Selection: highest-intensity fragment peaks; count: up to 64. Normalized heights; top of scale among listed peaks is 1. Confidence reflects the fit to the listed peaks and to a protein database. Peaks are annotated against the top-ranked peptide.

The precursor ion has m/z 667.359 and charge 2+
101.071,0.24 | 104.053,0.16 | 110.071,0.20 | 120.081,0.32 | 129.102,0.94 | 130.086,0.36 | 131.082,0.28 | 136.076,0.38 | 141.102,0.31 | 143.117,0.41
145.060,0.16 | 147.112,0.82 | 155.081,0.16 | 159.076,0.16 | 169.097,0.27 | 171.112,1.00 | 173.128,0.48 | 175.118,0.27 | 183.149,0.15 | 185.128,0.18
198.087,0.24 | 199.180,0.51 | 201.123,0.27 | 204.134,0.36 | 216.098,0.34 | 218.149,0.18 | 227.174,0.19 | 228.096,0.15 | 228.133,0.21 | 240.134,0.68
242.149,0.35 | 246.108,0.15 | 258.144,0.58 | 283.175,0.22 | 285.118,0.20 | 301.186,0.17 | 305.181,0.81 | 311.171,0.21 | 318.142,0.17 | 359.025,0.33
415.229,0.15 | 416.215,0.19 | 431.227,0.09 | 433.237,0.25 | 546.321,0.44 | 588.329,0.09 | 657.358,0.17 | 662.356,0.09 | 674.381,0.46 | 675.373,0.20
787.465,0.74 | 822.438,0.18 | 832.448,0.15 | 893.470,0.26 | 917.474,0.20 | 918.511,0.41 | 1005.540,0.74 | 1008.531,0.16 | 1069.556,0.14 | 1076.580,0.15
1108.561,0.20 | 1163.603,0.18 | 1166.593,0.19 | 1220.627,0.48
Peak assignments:
147.112,y1 +K
218.149,y2 +A
305.181,y3 +S
433.237,y4 +Q
546.321,y5 +L
674.381,y6 +Q
787.465,y7 +L
918.511,y8 +M
1005.540,y9 +S
1076.580,y10 +A
1163.603,y11 +S
1220.627,y12 +G
171.112,b2 +IG
258.144,b3 +S
416.215,b5 +AS
129.102,y1-H2O
130.086,y1-NH3
201.123,y2-NH3
415.229,y4-H2O
657.358,y6-NH3
240.134,b3-H2O
311.171,b4-H2O
143.117,a2
131.082,int(SA-CO)
145.060,int(GS)
159.076,int(SA)
198.087,int(QS-H2O)
216.098,int(QS)
228.096,int(SAS-H2O)
242.149,int(LQ)
246.108,int(SAS)
101.071,imm(Q)
104.053,imm(M)
First choice: IGSASMLQLQSAK - 0.99
Mods: none
Calculated mass: 1332.7071 Da
Explained intensity: 65%
Backbone bonds with an ion: 12 of 12
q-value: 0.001
Precursor neutral mass: 1332.703 Da

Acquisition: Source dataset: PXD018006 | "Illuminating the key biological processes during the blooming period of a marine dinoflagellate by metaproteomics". The origin of the sample is Prorocentrum donghaiense. Recorded for this sample: material: cells (field phytoplankton); setting: coastal sea, dinoflagellate bloom area; extract: tryptic peptides, high-pH reversed-phase fraction. Digestion enzyme: trypsin. Acquisition: HCD on Q Exactive HF.